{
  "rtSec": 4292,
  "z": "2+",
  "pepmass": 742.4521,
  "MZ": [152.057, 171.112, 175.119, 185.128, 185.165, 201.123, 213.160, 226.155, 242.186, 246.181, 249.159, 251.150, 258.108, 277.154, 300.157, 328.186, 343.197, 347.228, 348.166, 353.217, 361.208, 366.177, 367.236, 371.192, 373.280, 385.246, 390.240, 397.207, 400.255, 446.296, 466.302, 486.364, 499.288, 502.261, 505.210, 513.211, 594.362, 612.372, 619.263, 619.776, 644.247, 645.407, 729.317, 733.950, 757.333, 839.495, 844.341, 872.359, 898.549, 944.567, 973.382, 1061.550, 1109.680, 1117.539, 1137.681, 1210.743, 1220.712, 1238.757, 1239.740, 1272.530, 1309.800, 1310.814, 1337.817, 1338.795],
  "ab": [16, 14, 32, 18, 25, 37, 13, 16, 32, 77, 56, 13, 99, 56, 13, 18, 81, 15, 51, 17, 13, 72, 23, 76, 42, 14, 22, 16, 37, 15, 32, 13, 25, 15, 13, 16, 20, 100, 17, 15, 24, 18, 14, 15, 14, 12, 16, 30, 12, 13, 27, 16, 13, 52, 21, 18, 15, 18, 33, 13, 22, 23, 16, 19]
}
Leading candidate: IYLVRPVGPAATVK
Certainty: high
Formula: C70H118N18O17 | Calculated mass: 1482.8922 Da | Matched intensity: 25% | Backbone bonds with an ion: 6 of 13 | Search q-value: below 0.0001 | Source protein: Uncharacterized protein (SPO3652, Q5LMB1) | Protein's organism: Ruegeria pomeroyi | Stretches of unproven order: I1-Y2, V4-R5, P6-G8, P9-A11, V13-K14
Marked peaks:
246.181 → y2
347.228 → y3
839.495 → y9
277.154 → b2
390.240 → b3
645.407 → b5
898.549 → b8
1137.681 → b11
400.255 → y4-H2O
1220.712 → b12-H2O
249.159 → a2
1109.680 → a11
343.197 → internal AATV

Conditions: Species in the dataset: Alteromonas macleodii and Ruegeria pomeroyi DSS-3. Digestion was done with trypsin. Mass spectrometer used: Orbitrap Fusion.